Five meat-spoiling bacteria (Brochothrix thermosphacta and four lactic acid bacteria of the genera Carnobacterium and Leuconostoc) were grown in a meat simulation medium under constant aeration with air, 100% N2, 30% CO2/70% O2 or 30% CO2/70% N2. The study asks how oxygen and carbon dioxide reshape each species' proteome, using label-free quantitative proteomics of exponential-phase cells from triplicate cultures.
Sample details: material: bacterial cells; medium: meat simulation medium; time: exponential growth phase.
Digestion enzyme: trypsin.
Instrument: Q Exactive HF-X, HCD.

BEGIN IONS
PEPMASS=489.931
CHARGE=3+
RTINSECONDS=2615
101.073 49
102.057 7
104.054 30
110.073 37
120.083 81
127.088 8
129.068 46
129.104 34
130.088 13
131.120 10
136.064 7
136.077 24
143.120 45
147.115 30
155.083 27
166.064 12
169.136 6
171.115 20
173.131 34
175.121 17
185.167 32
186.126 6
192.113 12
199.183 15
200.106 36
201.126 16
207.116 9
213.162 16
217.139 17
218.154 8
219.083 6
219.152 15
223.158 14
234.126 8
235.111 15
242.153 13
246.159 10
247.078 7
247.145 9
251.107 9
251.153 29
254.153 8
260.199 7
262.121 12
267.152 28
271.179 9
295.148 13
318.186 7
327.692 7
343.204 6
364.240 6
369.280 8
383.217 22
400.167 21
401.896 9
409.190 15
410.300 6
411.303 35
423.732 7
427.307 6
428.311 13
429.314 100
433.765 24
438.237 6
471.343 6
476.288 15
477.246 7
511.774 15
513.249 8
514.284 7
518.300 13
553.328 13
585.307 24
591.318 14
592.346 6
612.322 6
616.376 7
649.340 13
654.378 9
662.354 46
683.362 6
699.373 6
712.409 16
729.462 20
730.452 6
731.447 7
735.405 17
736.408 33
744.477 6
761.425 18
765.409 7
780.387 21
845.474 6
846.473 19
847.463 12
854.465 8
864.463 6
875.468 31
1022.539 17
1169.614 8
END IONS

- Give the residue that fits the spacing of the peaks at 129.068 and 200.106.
  The interval measures 71.038 and matches alanine (A), residue mass 71.037.

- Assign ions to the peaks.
  147.115 is y1; 476.288 is y4; 591.318 is y5; 662.354 is y6; 761.425 is y7; 875.468 is y8; 438.237 is y8++; 1022.539 is y9; 511.774 is y9++; 1169.614 is y10; 585.307 is y10++; 129.068 is b2; 200.106 is b3; 129.104 is y1-H2O; 130.088 is y1-NH3; 101.073 is a2; 242.153 is int AAV; 318.186 is int AVF; 409.190 is int FFN; 120.083 is F immonium

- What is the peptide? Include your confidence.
  GAAVFFNVADSNKK - confident, 99%

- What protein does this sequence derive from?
  Leucine--tRNA ligase (leuS, A0AB35FZN8, Leuconostoc gelidum), residues 227 to 240.

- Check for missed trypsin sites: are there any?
  The peptide has 1, after K13.